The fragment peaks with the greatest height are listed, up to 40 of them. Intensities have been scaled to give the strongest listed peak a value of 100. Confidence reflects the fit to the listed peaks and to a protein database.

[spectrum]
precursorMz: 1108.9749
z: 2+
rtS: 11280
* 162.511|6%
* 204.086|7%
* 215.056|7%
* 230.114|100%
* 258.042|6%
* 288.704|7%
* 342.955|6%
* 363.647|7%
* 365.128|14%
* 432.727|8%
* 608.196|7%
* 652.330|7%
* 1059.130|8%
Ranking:
1) QC[Carbamidomethyl]QDLGTFTENMVVFGC[Carbamidomethyl]PN [possible, 60%]
Peaks accounted for: 230.114 [y2] | 365.128 [int FGC[Carbamidomethyl]]

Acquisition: Sample source (organism): Macaca mulatta. CSF (50 µL) digested with LysC and trypsin by FASP, desalted on C18 STAGE tips. 1 µg peptides on EASY-nLC 1000, 50 cm C18 column, 270 min gradient, Q Exactive, top 10 fragmentation, label-free quantification. The sample: material: cerebrospinal fluid. Cleavage enzyme: trypsin. The peptide ions were fragmented by HCD; the mass spectrometer was Q Exactive.